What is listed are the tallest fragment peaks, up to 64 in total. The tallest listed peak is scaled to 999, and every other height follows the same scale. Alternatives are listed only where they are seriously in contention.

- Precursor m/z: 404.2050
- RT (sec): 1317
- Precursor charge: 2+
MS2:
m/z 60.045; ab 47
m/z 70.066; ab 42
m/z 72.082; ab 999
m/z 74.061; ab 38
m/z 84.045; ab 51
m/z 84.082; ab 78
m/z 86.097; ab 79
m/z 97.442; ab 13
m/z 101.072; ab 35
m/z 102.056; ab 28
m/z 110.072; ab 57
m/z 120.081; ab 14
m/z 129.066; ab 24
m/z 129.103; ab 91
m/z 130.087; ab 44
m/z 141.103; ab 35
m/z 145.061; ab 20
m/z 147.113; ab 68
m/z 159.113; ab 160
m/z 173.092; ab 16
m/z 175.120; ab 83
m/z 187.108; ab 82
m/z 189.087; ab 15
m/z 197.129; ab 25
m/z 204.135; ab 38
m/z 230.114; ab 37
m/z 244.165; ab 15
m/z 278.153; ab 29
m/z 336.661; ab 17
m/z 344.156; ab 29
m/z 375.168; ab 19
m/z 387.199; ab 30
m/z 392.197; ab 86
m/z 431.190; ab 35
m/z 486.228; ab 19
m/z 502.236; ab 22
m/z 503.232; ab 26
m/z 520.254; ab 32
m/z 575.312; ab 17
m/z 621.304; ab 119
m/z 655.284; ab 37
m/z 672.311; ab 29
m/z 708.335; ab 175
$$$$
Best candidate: VSTQNMK (very high)
Modifications: none; Molecular formula: C32H58N10O12S; Error: -0.2 ppm; Intensity explained: 78%; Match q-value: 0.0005; From protein: Abl interactor 2 (Abi2, P62484); Protein positions: 155-161; Neutral mass: 806.395 Da; Residues the ladder does not order: none
Assigned peaks:
* 72.08 = Imm-V
* 708.34 = y6
* 159.11 = a2
* 621.30 = y5
* 129.10 = y1-H2O
* 392.20 = y3
* 187.11 = b2
* 84.08 = Imm-K-NH3
* 147.11 = y1
* 84.05 = Imm-Q-NH3
* 60.05 = Imm-S
* 130.09 = y1-NH3
* 74.06 = Imm-T
* 230.11 = TQ internal
* 101.07 = Imm-Q
* 431.19 = STQN internal
* 520.25 = y4
* 278.15 = y2
* 344.16 = TQN internal
* 503.23 = y4-NH3
* 375.17 = y3-NH3
* 189.09 = ST internal

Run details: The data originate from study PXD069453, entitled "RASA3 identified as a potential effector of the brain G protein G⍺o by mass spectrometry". The analysed material came from Mus musculus. Sample conditions: material: whole brain lysate immunoprecipitate; treatment: anti-Gαo IP, GTPγS; dose: 100 µM nucleotide; extract: gel plug in-gel tryptic digest. Digest: trypsin. Instrument = Q Exactive Plus; fragmentation = HCD.